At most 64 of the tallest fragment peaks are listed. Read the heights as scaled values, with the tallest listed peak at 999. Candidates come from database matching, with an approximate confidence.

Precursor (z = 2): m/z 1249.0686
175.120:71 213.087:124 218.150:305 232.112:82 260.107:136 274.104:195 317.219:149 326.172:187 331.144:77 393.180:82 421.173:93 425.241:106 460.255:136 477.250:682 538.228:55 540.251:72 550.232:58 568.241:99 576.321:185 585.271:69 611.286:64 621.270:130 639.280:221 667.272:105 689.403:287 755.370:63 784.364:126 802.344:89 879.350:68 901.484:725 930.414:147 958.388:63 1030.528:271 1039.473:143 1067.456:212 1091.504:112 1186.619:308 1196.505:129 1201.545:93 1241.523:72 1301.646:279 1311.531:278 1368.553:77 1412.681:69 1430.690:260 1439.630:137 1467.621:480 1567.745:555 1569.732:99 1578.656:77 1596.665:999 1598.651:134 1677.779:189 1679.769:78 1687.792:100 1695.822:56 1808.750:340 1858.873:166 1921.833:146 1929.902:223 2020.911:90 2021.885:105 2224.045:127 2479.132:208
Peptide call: TGDFFAYQHEDGVEPDLVC(cam)VAK [0.99]
Modifications: carbamidomethylation on C19
Elemental formula: C111H161N27O37S
Calculated monoisotopic mass: 2496.1267 Da
Intensity explained: 82%
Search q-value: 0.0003
From protein: Putrescine aminotransferase (patA1, A0ABY3YVX3)
Position in protein: 244-265
Organism: Streptomyces rimosus
Observed mass: 2496.123 Da
Order taken from the database: T1-D3, P15-D16, A21-K22
Peak annotations: 218.150 y2 | 317.219 y3 | 477.250 y4 | 576.321 y5 | 689.403 y6 | 901.484 y8 | 1030.528 y9 | 1186.619 y11 | 1301.646 y12 | 1430.690 y13 | 1567.745 y14 | 1858.873 y16 | 1929.902 y17 | 2224.045 y19 | 274.104 b3 | 421.173 b4 | 568.241 b5 | 639.280 b6 | 802.344 b7 | 1067.456 b9 | 1196.505 b10 | 1311.531 b11 | 1368.553 b12 | 1467.621 b13 | 1596.665 b14 | 1808.750 b16 | 1921.833 b17 | 2020.911 b18 | 1412.681 y13-18 | 550.232 b5-18 | 621.270 b6-18 | 1578.656 b14-18 | 393.180 a4 | 540.251 a5 | 611.286 a6 | 1039.473 a9 | 1439.630 a13 | 213.087 PD internal | 232.112 VC(cam)-28 internal | 260.107 VC(cam) internal | 326.172 VEP internal | 331.144 C(cam)VA internal | 425.241 PDLV internal | 585.271 PDLVC(cam) internal

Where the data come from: Biological source: Streptomyces rimosus subsp. rimosus. Recorded for this sample: material: cells. Protein digestion was performed with trypsin. Instrument of acquisition: Q Exactive HF. These are deconvoluted peaks, so an ion of higher charge, the precursor included, can appear at its 1+ m/z.